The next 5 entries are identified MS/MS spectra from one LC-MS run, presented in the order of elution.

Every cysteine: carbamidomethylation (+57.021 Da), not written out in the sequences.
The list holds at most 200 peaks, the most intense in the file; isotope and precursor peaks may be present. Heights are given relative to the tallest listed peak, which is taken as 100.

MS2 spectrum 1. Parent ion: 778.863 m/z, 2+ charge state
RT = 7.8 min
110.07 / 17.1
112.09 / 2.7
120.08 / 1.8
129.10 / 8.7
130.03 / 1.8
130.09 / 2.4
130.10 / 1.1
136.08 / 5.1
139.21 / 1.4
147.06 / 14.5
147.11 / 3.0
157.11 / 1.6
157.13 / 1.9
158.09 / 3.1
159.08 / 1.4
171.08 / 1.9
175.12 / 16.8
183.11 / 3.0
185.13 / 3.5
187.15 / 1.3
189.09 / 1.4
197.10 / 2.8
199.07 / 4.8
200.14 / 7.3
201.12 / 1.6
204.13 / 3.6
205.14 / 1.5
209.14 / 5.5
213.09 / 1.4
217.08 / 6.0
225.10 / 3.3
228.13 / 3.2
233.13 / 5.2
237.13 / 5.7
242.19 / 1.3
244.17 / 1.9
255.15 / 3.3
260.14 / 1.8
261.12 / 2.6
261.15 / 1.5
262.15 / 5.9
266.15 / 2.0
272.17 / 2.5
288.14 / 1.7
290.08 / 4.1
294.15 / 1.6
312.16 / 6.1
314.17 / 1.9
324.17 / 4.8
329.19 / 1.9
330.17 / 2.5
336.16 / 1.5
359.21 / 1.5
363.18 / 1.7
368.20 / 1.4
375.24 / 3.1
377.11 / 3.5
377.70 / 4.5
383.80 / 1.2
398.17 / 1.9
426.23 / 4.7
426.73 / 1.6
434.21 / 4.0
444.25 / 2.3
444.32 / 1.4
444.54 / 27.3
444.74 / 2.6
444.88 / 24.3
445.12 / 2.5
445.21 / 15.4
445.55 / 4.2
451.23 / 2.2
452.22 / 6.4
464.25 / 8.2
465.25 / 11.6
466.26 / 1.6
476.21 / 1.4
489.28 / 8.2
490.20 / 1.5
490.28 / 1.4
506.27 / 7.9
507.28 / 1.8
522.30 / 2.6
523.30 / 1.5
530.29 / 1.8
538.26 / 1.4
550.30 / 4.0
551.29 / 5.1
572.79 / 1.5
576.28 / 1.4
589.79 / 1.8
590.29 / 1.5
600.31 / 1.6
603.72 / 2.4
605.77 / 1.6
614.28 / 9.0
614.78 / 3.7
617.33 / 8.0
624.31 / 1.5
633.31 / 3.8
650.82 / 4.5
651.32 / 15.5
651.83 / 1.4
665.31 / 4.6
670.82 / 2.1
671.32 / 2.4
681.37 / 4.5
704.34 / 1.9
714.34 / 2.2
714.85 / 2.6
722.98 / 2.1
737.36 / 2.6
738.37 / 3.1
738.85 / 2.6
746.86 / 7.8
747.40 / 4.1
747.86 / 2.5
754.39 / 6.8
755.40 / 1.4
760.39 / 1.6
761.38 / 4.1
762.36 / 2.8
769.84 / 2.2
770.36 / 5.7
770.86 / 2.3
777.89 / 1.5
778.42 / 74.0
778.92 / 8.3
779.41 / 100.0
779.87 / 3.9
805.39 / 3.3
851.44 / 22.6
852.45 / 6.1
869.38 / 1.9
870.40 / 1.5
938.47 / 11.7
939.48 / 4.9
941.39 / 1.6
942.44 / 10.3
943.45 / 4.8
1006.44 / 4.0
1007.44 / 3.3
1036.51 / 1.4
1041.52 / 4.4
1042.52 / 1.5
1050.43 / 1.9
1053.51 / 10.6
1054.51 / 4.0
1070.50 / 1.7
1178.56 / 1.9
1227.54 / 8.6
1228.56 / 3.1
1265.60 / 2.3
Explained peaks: y1 = 175.12, y2 = 272.17, y3 = 359.21, y4 = 506.27, y7 = 869.38, y8 = 1006.44, y11++ = 665.31, b2 = 228.13, b4 = 452.22, b5 = 551.29, y1-H2O = 157.11, y1-NH3 = 158.09, y2-NH3 = 255.15, y6-CH4SO = 704.34, y7-CH4SO = 805.39, y8-CH4SO = 942.44, y11-CH4SO = 1265.60, b4-H2O = 434.21, b6-NH3 = 671.32, a2 = 200.14, a5 = 523.30, prec-CH4SO++ = 746.86, prec-NH3++ = 770.36, immonium H = 110.07, immonium R-NH3 = 112.09, immonium F = 120.08, y4 iso1 = 507.28, prec-NH3++ iso1 = 770.86, y8 iso1 = 1007.44
Candidates:
#1 NISHVHTM(ox)DFSPR | 90%
Matched intensity: 17%
Taxon: Homo sapiens
Precursor neutral mass: 1555.711 Da
Order not shown by the fragments: N1-I2, S3-H4, T7-D9

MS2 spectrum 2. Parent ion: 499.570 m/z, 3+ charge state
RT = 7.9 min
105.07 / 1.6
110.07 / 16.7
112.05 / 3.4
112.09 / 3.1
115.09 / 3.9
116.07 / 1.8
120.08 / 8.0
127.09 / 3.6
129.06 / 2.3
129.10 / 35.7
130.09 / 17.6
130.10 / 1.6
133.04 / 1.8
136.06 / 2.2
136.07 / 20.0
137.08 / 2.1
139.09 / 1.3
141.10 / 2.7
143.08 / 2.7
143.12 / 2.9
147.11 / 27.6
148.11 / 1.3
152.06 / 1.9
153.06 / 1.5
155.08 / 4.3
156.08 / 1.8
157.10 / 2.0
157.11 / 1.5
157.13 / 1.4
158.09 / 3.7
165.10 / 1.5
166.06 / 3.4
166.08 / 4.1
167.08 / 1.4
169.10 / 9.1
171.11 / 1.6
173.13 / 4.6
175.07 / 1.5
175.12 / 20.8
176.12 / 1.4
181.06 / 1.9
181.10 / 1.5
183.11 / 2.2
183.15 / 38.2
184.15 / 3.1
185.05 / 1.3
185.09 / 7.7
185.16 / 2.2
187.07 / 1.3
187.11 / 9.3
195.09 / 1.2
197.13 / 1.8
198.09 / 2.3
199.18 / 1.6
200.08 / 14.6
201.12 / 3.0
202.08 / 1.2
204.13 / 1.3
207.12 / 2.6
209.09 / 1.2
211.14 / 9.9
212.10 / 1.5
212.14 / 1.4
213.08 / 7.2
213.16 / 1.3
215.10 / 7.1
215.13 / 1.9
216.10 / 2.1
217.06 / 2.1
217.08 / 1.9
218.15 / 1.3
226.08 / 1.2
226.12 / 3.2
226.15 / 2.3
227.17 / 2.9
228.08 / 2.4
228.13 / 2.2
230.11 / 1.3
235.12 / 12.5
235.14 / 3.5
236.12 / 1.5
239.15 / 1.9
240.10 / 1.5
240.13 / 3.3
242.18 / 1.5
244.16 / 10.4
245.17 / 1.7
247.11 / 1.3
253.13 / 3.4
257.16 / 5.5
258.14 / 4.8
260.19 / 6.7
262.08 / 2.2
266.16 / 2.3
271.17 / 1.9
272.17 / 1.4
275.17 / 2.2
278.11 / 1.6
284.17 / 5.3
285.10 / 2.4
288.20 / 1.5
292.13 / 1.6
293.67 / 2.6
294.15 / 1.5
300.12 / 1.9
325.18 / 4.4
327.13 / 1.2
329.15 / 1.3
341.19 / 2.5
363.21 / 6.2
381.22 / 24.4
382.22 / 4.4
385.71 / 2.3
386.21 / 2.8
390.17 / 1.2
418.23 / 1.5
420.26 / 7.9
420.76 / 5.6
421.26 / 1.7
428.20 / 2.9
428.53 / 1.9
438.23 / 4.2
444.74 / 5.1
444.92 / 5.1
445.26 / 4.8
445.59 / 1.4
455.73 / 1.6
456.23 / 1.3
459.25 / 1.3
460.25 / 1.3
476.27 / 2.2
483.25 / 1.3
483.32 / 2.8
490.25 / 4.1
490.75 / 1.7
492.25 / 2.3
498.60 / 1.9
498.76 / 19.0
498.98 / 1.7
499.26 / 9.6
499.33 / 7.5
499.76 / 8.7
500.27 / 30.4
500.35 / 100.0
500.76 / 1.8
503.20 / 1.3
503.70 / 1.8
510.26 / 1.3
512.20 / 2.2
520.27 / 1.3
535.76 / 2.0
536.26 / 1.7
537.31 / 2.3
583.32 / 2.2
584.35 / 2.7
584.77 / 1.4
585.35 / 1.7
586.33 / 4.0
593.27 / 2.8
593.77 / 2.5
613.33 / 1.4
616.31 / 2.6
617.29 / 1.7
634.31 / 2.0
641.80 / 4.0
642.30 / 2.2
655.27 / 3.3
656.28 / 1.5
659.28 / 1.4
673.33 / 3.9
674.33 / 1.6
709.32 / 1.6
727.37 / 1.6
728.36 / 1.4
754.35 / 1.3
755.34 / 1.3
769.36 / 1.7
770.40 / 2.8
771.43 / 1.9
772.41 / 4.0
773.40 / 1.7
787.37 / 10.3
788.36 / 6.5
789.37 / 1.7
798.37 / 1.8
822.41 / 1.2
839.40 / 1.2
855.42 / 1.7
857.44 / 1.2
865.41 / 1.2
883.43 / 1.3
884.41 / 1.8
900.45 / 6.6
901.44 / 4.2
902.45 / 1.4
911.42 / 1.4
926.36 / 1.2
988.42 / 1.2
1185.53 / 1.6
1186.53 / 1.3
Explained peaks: y1 = 147.11, y2 = 260.19, y4 = 476.27, y5 = 613.33, y6 = 727.37, y7 = 855.42, y8++ = 492.25, y9++ = 535.76, y10 = 1185.53, y10++ = 593.27, y11++ = 641.80, y11+++ = 428.20, b2 = 215.10, y1-H2O = 129.10, y1-NH3 = 130.09, y2-H2O = 242.18, y4-NH3 = 459.25, y10-NH3++ = 584.77, a2 = 187.11, immonium H = 110.07, y1-H2O iso1 = 130.10, y1 iso1 = 148.11, y10++ iso1 = 593.77, y11++ iso1 = 642.30, y10 iso1 = 1186.53
Candidates:
#1 VDPDSQQNHSEIK | 99%
Matched intensity: 18%
Taxon: Homo sapiens
Precursor neutral mass: 1495.688 Da
Order not shown by the fragments: V1-D2, S10-E11

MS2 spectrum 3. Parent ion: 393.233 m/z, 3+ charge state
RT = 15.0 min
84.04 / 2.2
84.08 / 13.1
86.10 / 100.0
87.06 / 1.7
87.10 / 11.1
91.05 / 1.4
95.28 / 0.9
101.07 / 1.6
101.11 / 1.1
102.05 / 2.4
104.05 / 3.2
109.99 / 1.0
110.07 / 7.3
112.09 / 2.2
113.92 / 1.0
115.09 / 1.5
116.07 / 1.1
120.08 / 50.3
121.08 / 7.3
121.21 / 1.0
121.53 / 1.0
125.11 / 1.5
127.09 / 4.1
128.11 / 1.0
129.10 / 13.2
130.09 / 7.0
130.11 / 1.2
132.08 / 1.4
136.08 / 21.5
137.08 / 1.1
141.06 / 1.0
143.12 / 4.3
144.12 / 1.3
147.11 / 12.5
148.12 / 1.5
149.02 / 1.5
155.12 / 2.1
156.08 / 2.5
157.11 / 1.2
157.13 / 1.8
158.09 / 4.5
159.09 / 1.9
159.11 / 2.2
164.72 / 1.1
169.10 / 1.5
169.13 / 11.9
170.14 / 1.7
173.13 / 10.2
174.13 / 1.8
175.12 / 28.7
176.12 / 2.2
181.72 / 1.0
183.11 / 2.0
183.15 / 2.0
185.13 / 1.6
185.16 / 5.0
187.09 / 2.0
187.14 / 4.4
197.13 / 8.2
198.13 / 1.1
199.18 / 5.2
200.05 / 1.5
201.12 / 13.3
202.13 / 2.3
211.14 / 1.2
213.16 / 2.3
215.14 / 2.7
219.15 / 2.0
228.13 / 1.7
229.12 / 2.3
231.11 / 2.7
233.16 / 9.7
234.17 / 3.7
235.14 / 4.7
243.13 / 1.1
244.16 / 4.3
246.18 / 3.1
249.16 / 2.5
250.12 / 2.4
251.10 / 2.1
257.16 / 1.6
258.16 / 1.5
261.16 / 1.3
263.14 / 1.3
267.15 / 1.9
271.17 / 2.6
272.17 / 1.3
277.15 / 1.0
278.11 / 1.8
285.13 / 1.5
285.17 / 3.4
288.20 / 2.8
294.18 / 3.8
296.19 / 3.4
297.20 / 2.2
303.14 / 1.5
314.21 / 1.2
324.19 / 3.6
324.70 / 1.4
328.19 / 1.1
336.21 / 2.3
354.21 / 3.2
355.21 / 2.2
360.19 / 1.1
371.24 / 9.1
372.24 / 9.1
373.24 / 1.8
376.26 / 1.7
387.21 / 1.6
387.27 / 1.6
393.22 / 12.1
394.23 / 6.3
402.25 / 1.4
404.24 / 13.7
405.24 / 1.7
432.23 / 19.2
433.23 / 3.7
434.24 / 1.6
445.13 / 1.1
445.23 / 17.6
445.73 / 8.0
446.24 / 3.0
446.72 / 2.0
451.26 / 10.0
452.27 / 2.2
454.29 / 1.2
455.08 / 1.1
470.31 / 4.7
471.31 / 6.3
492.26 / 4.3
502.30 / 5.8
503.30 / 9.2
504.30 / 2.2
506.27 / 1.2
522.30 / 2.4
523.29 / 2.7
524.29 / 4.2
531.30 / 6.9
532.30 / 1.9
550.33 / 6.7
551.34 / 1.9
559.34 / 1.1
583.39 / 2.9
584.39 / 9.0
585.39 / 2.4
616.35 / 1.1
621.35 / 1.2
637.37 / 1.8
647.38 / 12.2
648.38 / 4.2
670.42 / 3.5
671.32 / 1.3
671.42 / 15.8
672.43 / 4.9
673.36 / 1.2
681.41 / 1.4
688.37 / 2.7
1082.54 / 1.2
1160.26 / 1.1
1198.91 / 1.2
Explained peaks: y1 = 175.12, y2 = 288.20, y3 = 451.26, y4 = 550.33, y5 = 647.38, y5++ = 324.19, b3 = 285.17, b4 = 432.23, b5 = 531.30, b9++ = 502.30, y1-H2O = 157.11, y1-NH3 = 158.09, y2-NH3 = 271.17, a4 = 404.24, a5 = 503.30, internal-VP-CO = 169.13, internal-VP = 197.13, internal-VY-CO = 235.14, internal-YL-CO = 249.16, internal-VY = 263.14, internal-YL = 277.15, internal-VPV = 296.19, internal-PVY = 360.19, immonium L/I = 86.10, immonium R-NH3 = 112.09, immonium F = 120.08, immonium Y = 136.08, immonium L/I iso1 = 87.10, immonium F iso1 = 121.08, immonium Y iso1 = 137.08, internal-VP-CO iso1 = 170.14, y1 iso1 = 176.12, internal-VP iso1 = 198.13, y5++ iso1 = 324.70, a4 iso1 = 405.24, b4 iso1 = 433.23, b4 iso2 = 434.24, y3 iso1 = 452.27, b5 iso1 = 532.30, y4 iso1 = 551.34, y5 iso1 = 648.38
Candidates:
#1 RAGFVPVYLR | 99%
Matched intensity: 50%
Taxon: Homo sapiens
Precursor neutral mass: 1176.677 Da
Order not shown by the fragments: R1-G3

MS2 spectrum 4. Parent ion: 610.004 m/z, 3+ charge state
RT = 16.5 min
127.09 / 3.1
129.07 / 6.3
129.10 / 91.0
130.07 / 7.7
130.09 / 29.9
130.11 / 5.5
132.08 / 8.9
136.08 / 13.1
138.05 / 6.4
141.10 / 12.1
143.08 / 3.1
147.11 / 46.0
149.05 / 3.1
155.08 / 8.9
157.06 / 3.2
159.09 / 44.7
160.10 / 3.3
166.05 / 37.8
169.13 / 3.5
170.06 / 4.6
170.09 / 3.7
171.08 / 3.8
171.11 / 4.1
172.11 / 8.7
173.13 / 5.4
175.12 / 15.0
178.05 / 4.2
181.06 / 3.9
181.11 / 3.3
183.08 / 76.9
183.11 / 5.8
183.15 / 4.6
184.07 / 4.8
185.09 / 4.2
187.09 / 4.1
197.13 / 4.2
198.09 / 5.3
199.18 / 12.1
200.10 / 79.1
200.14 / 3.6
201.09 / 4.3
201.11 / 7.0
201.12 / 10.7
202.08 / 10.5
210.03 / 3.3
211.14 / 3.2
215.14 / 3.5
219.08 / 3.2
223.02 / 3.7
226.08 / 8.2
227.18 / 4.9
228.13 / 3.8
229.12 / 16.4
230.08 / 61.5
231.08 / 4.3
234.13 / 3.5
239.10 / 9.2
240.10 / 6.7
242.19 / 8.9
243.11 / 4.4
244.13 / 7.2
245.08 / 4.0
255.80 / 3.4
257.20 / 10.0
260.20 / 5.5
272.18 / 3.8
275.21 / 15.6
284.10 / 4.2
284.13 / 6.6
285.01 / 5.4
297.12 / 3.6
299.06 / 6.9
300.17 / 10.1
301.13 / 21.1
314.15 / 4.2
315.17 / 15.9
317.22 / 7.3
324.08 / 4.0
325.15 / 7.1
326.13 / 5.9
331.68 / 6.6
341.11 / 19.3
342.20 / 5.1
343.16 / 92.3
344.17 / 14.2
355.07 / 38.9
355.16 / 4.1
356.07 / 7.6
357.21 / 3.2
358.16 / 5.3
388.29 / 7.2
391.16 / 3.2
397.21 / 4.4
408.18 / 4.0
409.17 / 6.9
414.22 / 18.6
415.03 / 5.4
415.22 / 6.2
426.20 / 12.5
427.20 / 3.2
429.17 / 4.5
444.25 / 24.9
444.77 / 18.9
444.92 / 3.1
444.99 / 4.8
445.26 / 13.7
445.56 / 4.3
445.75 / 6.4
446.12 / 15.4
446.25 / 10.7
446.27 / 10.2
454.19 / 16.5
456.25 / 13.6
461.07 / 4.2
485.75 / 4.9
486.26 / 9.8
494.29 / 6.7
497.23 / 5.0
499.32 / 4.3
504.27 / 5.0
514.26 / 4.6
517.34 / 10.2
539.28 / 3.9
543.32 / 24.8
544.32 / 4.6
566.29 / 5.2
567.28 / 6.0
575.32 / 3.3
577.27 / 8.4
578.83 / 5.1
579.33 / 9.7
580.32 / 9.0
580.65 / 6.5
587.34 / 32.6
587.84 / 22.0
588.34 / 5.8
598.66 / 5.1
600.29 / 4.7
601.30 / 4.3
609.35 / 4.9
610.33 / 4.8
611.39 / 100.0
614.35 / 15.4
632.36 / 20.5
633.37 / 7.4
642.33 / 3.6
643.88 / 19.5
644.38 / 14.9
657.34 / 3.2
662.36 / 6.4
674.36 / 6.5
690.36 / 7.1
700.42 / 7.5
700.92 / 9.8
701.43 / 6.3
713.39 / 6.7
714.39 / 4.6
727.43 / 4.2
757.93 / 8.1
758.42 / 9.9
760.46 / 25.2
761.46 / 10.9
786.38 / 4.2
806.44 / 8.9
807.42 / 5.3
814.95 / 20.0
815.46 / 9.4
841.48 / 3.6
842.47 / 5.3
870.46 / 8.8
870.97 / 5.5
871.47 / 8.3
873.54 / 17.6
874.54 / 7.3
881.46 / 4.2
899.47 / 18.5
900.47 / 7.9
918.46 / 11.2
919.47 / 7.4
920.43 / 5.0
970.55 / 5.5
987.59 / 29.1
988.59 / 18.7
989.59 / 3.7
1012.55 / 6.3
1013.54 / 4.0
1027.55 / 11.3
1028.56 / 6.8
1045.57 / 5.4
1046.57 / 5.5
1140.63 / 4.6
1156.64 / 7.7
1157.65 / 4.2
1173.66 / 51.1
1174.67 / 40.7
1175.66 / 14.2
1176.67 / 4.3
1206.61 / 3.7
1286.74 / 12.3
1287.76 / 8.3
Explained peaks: y1 = 147.11, y2 = 275.21, y3 = 388.29, y4 = 517.34, y5 = 632.36, y6 = 760.46, y7 = 873.54, y8 = 987.59, y8++ = 494.29, y9 = 1173.66, y9++ = 587.34, y10 = 1286.74, y10++ = 643.88, y11++ = 700.42, y12++ = 757.93, y13++ = 814.95, b2 = 200.10, b3 = 314.15, b4 = 429.17, y1-H2O = 129.10, y1-NH3 = 130.09, y2-H2O = 257.20, y4-H2O = 499.32, y5-H2O = 614.35, y8-NH3 = 970.55, y9-NH3 = 1156.64, y9-NH3++ = 578.83, y13-NH3++ = 806.44, y14-NH3++ = 870.46, b2-NH3 = 183.08, b3-NH3 = 297.12, a2 = 172.11, internal-DLI = 342.20, internal-NDL = 343.16, internal-IKD = 357.21, internal-DEL = 358.16, internal-IWN = 414.22, internal-NDLI = 456.25, internal-IKDE = 486.26, immonium W = 159.09, y1-H2O iso1 = 130.11, immonium W iso1 = 160.10, b2 iso1 = 201.11, internal-NDL iso1 = 344.17, internal-IWN iso1 = 415.22, y9++ iso1 = 587.84, y9++ iso2 = 588.34, y5 iso1 = 633.37, y10++ iso1 = 644.38, y11++ iso1 = 700.92, y11++ iso2 = 701.43, y6 iso1 = 761.46, y13++ iso1 = 815.46, y7 iso1 = 874.54, y8 iso1 = 988.59, y8 iso2 = 989.59, y9-NH3 iso1 = 1157.65, y9 iso1 = 1174.67
Candidates:
#1 AQNDLIWNIKDELKK | 99%
Matched intensity: 48%
Taxon: Homo sapiens
Precursor neutral mass: 1826.990 Da
Order not shown by the fragments: A1-Q2

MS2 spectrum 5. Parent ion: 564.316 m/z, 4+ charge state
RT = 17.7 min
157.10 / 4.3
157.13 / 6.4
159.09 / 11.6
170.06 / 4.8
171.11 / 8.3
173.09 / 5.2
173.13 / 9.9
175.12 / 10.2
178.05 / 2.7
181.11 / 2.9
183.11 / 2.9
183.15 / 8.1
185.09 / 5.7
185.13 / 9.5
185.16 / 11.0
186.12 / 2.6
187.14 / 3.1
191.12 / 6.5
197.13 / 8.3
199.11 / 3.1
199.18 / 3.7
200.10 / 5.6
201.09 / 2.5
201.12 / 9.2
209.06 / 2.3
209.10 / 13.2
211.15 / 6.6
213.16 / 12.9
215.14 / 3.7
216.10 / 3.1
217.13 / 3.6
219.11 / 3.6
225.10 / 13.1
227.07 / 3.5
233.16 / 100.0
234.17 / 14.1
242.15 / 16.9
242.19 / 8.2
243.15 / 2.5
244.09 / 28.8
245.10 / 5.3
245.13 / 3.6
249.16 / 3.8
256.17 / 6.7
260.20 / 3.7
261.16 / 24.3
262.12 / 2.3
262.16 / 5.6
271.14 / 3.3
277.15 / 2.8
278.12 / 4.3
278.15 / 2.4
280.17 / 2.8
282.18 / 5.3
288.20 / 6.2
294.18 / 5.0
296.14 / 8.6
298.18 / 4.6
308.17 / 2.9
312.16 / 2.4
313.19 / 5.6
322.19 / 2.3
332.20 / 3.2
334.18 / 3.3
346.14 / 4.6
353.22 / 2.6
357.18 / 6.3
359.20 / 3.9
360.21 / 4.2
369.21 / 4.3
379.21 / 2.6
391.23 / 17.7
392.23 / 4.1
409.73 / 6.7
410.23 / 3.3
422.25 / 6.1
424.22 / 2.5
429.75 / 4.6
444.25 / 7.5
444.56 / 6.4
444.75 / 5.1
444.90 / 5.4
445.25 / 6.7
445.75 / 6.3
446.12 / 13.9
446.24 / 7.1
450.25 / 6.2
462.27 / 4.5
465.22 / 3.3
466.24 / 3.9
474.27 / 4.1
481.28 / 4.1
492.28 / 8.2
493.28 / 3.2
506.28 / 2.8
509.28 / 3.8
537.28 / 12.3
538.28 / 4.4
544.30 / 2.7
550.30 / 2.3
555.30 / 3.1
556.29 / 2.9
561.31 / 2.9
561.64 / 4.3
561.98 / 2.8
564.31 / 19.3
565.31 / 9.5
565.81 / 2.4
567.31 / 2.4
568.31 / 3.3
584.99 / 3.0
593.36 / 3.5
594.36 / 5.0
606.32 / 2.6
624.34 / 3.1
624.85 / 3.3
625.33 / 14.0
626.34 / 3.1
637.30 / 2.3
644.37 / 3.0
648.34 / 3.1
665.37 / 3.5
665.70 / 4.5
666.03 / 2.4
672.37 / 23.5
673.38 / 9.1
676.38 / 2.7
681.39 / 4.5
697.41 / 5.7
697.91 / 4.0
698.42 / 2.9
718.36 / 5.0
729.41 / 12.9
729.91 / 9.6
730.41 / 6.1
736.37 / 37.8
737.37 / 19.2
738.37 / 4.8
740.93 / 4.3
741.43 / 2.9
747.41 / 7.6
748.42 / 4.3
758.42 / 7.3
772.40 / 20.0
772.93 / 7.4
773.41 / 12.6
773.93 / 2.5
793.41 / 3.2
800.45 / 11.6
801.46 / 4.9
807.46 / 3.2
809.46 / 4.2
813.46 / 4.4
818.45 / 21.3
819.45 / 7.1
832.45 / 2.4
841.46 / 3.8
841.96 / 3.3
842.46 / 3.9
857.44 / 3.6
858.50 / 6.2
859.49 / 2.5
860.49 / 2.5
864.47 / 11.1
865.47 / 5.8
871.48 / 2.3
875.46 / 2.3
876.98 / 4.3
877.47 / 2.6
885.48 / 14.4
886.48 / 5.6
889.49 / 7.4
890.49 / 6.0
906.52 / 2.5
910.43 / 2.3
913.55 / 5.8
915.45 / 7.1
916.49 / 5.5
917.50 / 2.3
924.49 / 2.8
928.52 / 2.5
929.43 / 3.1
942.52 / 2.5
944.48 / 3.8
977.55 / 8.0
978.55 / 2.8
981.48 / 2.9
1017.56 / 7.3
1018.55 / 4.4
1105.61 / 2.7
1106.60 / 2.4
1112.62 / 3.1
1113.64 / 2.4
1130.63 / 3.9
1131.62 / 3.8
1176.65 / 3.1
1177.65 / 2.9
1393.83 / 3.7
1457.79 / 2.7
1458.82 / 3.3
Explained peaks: y2 = 294.18, y3 = 391.23, y4 = 492.28, y6 = 736.37, y7 = 864.47, y8 = 977.55, y9 = 1105.61, y9+++ = 369.21, y10 = 1176.65, y11++ = 624.34, y13++ = 729.41, y14++ = 772.93, y15++ = 841.46, y15+++ = 561.31, y16++ = 876.98, y16+++ = 584.99, y19+++ = 665.37, b2 = 261.16, b3 = 332.20, y2-NH3 = 277.15, y4-H2O = 474.27, y6-H2O = 718.36, y7-NH3++ = 424.22, y8-CH4SO = 913.55, y9-H2O++ = 544.30, y12-NH3++ = 672.37, y13-CH4SO = 1393.83, y13-CH4SO++ = 697.41, y14-CH4SO++ = 740.93, y15-CH4SO++ = 809.46, y15-H2O++ = 832.45, a2 = 233.16, internal-AAV = 242.15, internal-LAA = 256.17, internal-AAQ = 271.14, internal-AHS-H2O = 278.12, internal-SPL-H2O = 280.17, internal-PLA = 282.18, internal-AHS = 296.14, internal-SPL = 298.18, internal-VAH = 308.17, internal-AQL = 313.19, internal-PM(ox)T = 346.14, internal-PLAA = 353.22, internal-PLAAQ = 481.28, internal-PLAAQL = 594.36, a2 iso1 = 234.17, internal-AAV iso1 = 243.15, b2 iso1 = 262.16, y3 iso1 = 392.23, y4 iso1 = 493.28, y15+++ iso1 = 561.64, y11++ iso1 = 624.85, y19+++ iso1 = 665.70, y19+++ iso2 = 666.03, y13-CH4SO++ iso1 = 697.91, y13++ iso1 = 729.91, y13++ iso2 = 730.41, y6 iso1 = 737.37, y14-CH4SO++ iso1 = 741.43, y15++ iso1 = 841.96, y15++ iso2 = 842.46, y7 iso1 = 865.47, y8 iso1 = 978.55, y9 iso1 = 1106.60, y10 iso1 = 1177.65
Candidates:
#1 FLAAVAHSPLAAQLKPM(ox)TPFK | 99%
Matched intensity: 40%
Taxon: Homo sapiens
Precursor neutral mass: 2253.235 Da
Order not shown by the fragments: F1-L2, A4-V5, P9-L10, P16-M17, F20-K21

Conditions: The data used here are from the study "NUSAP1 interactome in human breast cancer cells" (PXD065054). The sample was prepared from Homo sapiens. Digestion protease: trypsin. Measured on Q Exactive HF (HCD).